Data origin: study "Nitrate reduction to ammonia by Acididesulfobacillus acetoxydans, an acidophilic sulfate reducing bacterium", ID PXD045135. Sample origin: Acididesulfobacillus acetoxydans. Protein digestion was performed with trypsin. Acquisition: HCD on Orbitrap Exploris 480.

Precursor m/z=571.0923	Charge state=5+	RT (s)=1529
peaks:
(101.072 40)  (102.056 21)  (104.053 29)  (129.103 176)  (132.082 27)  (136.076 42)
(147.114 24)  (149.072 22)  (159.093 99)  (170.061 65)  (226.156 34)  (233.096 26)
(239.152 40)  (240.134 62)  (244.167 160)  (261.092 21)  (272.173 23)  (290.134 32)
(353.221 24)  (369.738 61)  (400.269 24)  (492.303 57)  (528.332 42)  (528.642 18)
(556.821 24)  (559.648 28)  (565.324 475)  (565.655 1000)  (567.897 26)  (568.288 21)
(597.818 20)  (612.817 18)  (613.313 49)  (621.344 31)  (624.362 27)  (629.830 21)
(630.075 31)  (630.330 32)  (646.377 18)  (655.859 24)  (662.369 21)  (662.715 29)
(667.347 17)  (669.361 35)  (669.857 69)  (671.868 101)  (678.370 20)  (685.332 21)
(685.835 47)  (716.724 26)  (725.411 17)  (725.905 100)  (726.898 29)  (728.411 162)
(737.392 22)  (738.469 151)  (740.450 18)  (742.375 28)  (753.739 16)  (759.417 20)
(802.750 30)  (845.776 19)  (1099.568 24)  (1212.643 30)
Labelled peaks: Imm-Q 101.072; Imm-E 102.056; Imm-M 104.053; Imm-Y 136.076; Imm-W 159.093; y(2) 272.173; a(2) 290.134; y(6)^2 369.738; y(3) 400.269; y(4) 528.332; y(17)^3 662.369; y(18)^3 716.724; y(6) 738.469; y(19)^3 759.417
Top hit: WMEEQYDSLKEGKFDQVPLQKPR (prob. 0.90)
Modifications: none | Molecular formula: C128H195N33O39S | Calculated mass: 2850.4011 Da | Precursor error: +8.4 ppm | Explained intensity: 16% | Bond coverage: 7 of 22 | From protein: CRISPR-associated protein APE2256 (DEACI_0431, A0A8S0WQR9) | Taxon: Acididesulfobacillus acetoxydans | Observed mass: 2850.425 Da | Order not shown by the fragments: W1-E4, D7-V17, P18-L19, P22-R23